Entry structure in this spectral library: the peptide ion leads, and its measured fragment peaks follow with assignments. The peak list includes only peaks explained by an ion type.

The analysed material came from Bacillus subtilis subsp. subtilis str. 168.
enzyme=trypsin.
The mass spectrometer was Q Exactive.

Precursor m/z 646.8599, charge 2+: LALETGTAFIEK
-----
peak_mz:120.0810, relInt:11, ann:imm. F
peak_mz:129.1028, relInt:8, ann:y_1-H2O
peak_mz:147.1128, relInt:12, ann:y_1
peak_mz:157.1339, relInt:77, ann:a_2
peak_mz:185.1289, relInt:100, ann:b_2
peak_mz:215.1394, relInt:31, ann:internal LE-CO
peak_mz:243.1342, relInt:33, ann:internal LE
peak_mz:258.1450, relInt:14, ann:y_2-H2O
peak_mz:276.1564, relInt:13, ann:y_2
peak_mz:298.2131, relInt:15, ann:b_3
peak_mz:389.2411, relInt:17, ann:y_3
peak_mz:536.3079, relInt:22, ann:y_4
peak_mz:607.3522, relInt:8, ann:y_5
peak_mz:765.4159, relInt:36, ann:y_7
peak_mz:866.4637, relInt:75, ann:y_8
peak_mz:977.4962, relInt:17, ann:y_9-H2O
peak_mz:995.5042, relInt:44, ann:y_9
peak_mz:1090.5763, relInt:9, ann:y_10-H2O
peak_mz:1108.5880, relInt:25, ann:y_10
peak_mz:1179.6180, relInt:12, ann:y_11
-----
Match probability: 99%

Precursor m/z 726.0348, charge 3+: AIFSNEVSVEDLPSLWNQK
-----
peak_mz:102.0554, relInt:4, ann:imm. E
peak_mz:120.0810, relInt:23, ann:imm. F
peak_mz:129.1024, relInt:5, ann:y_1-H2O
peak_mz:157.0974, relInt:5, ann:internal PS-CO
peak_mz:157.1337, relInt:27, ann:a_2
peak_mz:159.0916, relInt:7, ann:imm. W
peak_mz:159.1127, relInt:5, ann:internal VS-CO
peak_mz:167.0817, relInt:4, ann:internal PS-H2O
peak_mz:185.0923, relInt:6, ann:internal PS
peak_mz:185.1286, relInt:13, ann:b_2
peak_mz:187.1077, relInt:7, ann:internal VS
peak_mz:201.1236, relInt:6, ann:internal SL
peak_mz:227.0662, relInt:6, ann:internal ED-H2O
peak_mz:244.0925, relInt:4, ann:internal NE
peak_mz:245.0766, relInt:7, ann:internal ED
peak_mz:275.1715, relInt:4, ann:y_2
peak_mz:280.1655, relInt:5, ann:internal LPS-H2O
peak_mz:298.1757, relInt:5, ann:internal LPS
peak_mz:331.1246, relInt:5, ann:internal SNE
peak_mz:344.1441, relInt:5, ann:internal VED
peak_mz:372.1882, relInt:4, ann:y_3-NH3
peak_mz:389.2147, relInt:18, ann:y_3
peak_mz:431.1780, relInt:6, ann:internal SVED
peak_mz:478.1925, relInt:6, ann:internal FSNE
peak_mz:575.2950, relInt:16, ann:y_4
peak_mz:662.3165, relInt:8, ann:b_6
peak_mz:688.3804, relInt:9, ann:y_5
peak_mz:744.3616, relInt:6, ann:b_7-NH3
peak_mz:761.3824, relInt:4, ann:b_7
peak_mz:775.4102, relInt:18, ann:y_6
peak_mz:830.4016, relInt:8, ann:b_8-H2O
peak_mz:855.4425, relInt:6, ann:y_7-NH3
peak_mz:872.4636, relInt:100, ann:y_7
peak_mz:985.5482, relInt:4, ann:y_8
peak_mz:1100.5724, relInt:5, ann:y_9
peak_mz:1229.6169, relInt:4, ann:y_10
-----
Match probability: 99%

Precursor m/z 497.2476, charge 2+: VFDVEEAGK
-----
peak_mz:102.0556, relInt:4, ann:imm. E
peak_mz:120.0811, relInt:100, ann:imm. F
peak_mz:129.1028, relInt:19, ann:y_1-H2O
peak_mz:130.0865, relInt:8, ann:y_1-NH3
peak_mz:147.1127, relInt:8, ann:y_1
peak_mz:186.1239, relInt:12, ann:y_2-H2O
peak_mz:187.1083, relInt:5, ann:y_2-NH3
peak_mz:204.1351, relInt:13, ann:y_2
peak_mz:215.1031, relInt:3, ann:internal DV
peak_mz:219.1493, relInt:73, ann:a_2
peak_mz:247.1448, relInt:11, ann:b_2
peak_mz:263.1023, relInt:5, ann:internal FD
peak_mz:275.1722, relInt:24, ann:y_3
peak_mz:344.1440, relInt:4, ann:internal DVE
peak_mz:362.1725, relInt:9, ann:b_3
peak_mz:404.2122, relInt:4, ann:y_4
peak_mz:473.1906, relInt:9, ann:internal DVEE
peak_mz:533.2563, relInt:8, ann:y_5
peak_mz:632.3272, relInt:15, ann:y_6
peak_mz:747.3526, relInt:56, ann:y_7
peak_mz:894.4180, relInt:22, ann:y_8
-----
Match probability: 99%

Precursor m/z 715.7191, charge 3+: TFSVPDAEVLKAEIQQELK
-----
peak_mz:101.0715, relInt:7, ann:imm. Q
peak_mz:120.0812, relInt:18, ann:imm. F
peak_mz:129.1026, relInt:11, ann:y_1-H2O
peak_mz:130.0867, relInt:3, ann:y_1-NH3
peak_mz:147.1128, relInt:7, ann:y_1
peak_mz:159.1130, relInt:8, ann:internal SV-CO
peak_mz:187.1091, relInt:3, ann:internal SV
peak_mz:213.0873, relInt:10, ann:internal PD
peak_mz:221.1287, relInt:100, ann:a_2
peak_mz:235.1073, relInt:3, ann:internal FS
peak_mz:249.1236, relInt:30, ann:b_2
peak_mz:260.1979, relInt:7, ann:y_2
peak_mz:284.1250, relInt:9, ann:internal PDA
peak_mz:318.1449, relInt:38, ann:b_3-H2O
peak_mz:336.1561, relInt:12, ann:b_3
peak_mz:413.1684, relInt:14, ann:internal PDAE
peak_mz:417.2132, relInt:4, ann:b_4-H2O
peak_mz:512.2366, relInt:11, ann:internal PDAEV
peak_mz:625.3201, relInt:5, ann:internal PDAEVL
peak_mz:758.4457, relInt:4, ann:y_6
peak_mz:887.4764, relInt:3, ann:y_7
peak_mz:905.5020, relInt:3, ann:y_16²⁺
peak_mz:949.0137, relInt:3, ann:y_17²⁺
peak_mz:958.5250, relInt:19, ann:y_8
peak_mz:1086.6224, relInt:8, ann:y_9
peak_mz:1199.7142, relInt:9, ann:y_10
peak_mz:1498.8470, relInt:4, ann:y_13
peak_mz:1710.9331, relInt:49, ann:y_15
-----
Match probability: 99%